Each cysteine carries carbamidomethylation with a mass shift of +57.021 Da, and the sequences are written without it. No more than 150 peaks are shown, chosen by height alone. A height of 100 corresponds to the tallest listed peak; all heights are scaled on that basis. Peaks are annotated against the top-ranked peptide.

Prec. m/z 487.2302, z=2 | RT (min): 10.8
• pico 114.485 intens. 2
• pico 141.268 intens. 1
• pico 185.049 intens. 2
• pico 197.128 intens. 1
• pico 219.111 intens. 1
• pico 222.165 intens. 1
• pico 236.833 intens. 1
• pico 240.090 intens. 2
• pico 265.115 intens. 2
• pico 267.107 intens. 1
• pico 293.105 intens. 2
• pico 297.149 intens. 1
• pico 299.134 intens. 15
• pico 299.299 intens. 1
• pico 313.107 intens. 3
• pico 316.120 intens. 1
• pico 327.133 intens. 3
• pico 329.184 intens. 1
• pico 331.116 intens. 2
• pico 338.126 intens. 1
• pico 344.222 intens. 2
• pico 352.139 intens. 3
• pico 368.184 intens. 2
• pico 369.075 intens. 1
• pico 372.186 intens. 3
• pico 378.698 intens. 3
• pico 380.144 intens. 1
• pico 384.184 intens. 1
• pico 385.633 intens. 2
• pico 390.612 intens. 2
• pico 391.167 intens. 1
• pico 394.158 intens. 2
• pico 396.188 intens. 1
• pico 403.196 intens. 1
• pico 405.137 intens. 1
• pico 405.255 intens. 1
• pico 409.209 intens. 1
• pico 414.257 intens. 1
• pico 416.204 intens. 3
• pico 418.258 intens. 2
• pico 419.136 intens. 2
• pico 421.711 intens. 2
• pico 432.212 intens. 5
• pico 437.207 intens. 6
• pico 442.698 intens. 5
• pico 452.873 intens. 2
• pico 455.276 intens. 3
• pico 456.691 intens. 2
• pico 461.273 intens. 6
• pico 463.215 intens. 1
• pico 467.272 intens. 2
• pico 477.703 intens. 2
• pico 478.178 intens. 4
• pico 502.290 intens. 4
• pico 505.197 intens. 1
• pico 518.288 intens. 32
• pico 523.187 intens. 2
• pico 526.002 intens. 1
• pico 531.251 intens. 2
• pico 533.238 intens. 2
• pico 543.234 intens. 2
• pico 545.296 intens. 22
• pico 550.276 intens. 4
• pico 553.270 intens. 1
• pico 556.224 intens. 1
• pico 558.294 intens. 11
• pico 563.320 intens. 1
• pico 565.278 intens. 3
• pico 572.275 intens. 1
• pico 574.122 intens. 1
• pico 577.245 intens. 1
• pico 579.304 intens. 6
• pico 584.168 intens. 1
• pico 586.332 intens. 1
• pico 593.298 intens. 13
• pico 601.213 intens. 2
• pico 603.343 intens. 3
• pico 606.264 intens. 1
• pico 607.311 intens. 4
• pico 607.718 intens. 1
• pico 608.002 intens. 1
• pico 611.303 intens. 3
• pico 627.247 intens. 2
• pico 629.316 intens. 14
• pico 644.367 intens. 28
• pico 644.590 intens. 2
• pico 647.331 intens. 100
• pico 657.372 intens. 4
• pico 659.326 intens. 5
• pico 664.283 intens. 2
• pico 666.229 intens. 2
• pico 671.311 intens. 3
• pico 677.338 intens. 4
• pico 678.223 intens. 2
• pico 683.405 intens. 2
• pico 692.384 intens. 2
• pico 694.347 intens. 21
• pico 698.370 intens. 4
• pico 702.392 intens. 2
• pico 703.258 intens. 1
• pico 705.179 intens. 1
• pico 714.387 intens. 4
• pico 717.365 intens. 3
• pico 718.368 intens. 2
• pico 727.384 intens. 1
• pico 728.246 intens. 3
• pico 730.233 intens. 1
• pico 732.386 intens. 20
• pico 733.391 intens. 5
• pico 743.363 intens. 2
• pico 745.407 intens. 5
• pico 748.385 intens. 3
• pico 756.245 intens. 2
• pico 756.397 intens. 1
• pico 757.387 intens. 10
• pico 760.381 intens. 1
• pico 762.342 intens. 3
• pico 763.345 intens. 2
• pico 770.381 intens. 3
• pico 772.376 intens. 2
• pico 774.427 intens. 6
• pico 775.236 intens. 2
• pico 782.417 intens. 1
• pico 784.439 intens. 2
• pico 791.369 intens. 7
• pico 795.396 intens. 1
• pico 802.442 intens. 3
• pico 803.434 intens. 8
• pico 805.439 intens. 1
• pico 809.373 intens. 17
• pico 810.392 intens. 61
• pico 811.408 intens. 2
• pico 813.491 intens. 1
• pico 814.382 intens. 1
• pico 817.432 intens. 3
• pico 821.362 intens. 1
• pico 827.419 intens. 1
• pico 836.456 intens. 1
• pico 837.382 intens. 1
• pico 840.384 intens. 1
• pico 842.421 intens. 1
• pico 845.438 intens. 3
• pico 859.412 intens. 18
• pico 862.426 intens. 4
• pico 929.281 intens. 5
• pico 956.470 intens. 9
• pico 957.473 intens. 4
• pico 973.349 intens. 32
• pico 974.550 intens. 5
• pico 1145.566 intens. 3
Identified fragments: y5 at 461.27; y6 +G at 518.29; y7 +E at 647.33; y8 +Y at 810.39; b2 +YY at 327.13; b6 at 627.25; y7-18 at 629.32; a2 at 299.13
Top candidate: YYEGGGLSK (0.99)
Mods: none
Calculated mass: 972.4553 Da
Precursor error: -9.7 ppm
Intensity explained: 32%
Backbone bonds with an ion: 5 of 8
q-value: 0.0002
From protein: Uncharacterized protein (PDIGIT_LOCUS13595, A0A9W4URB3)
Residues: 93-101
Observed mass: 972.446 Da
Residues the ladder does not order: L7-K9

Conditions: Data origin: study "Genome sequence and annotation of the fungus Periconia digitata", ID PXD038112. The sample under study is from Periconia digitata. Sample details: strain: Y3 (CNCM I-4278); material: mycelium. The digestion used trypsin. Acquisition was done on timsTOF Pro.